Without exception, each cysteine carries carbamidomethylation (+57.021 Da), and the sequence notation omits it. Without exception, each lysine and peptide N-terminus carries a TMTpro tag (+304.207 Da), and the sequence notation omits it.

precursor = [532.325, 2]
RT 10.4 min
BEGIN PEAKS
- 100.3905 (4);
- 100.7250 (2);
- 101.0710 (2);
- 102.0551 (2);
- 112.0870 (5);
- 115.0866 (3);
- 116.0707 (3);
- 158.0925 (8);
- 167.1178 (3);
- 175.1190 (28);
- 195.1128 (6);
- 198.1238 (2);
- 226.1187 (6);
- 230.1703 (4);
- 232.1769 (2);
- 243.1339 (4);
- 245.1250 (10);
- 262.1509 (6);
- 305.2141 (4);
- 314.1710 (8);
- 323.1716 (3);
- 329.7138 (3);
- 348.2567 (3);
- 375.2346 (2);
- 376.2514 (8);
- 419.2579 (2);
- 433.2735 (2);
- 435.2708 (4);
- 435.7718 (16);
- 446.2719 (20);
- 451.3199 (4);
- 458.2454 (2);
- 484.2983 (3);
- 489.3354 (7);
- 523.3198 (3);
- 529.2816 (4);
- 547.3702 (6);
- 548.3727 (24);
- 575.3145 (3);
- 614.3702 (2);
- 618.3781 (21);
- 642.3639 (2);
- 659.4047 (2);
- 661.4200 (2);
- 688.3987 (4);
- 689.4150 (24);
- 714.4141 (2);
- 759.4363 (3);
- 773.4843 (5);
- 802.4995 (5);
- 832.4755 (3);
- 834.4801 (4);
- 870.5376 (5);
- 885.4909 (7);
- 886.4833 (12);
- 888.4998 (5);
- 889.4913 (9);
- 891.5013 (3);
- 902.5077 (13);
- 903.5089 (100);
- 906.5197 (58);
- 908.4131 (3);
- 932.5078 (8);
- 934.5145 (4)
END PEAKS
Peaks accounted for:
175.1190  y1 +R
262.1509  y2 +S
375.2346  y3 +I
446.2719  y4 +A
575.3145  y5 +E
688.3987  y6 +L
376.2514  b1 +A
489.3354  b2 +L
618.3781  b3 +E
689.4150  b4 +A
802.4995  b5 +I
158.0925  y1-NH3
245.1250  y2-NH3
348.2567  a1
661.4200  a4
523.3198  prec-H2O^2+
314.1710  LEA internal
102.0551  immonium E
112.0870  immonium R-NH3
305.2141  tag ion
Putative peptide: ALEAISR
Confidence in the match: confident, 98%
Mods: only the fixed ones | Formula: C40[13C]7H83N11[15N]2O14 | Share of listed intensity explained: 32% | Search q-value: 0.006 | From protein: Medium-chain acyl-CoA ligase ACSF2, mitochondrial (Acsf2, Q8VCW8) | Position in protein: 341-347 | Taxon: Mus musculus | Precursor neutral mass: 1062.635 Da | Residues whose order the peaks leave open: none

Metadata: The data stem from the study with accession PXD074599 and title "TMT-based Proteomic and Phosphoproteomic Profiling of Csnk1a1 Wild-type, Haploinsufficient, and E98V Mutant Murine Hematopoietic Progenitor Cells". organism=Mus musculus. Experimental condition: material: hematopoietic progenitor cells; extract: total proteome; mixed genotypes: Csnk1a1 wild type, heterozygous floxed, haploinsufficient, E98V mutant; fraction: 28. Protease for the digest: trypsin. MS instrument: Orbitrap Exploris 480 | fragmentation: HCD.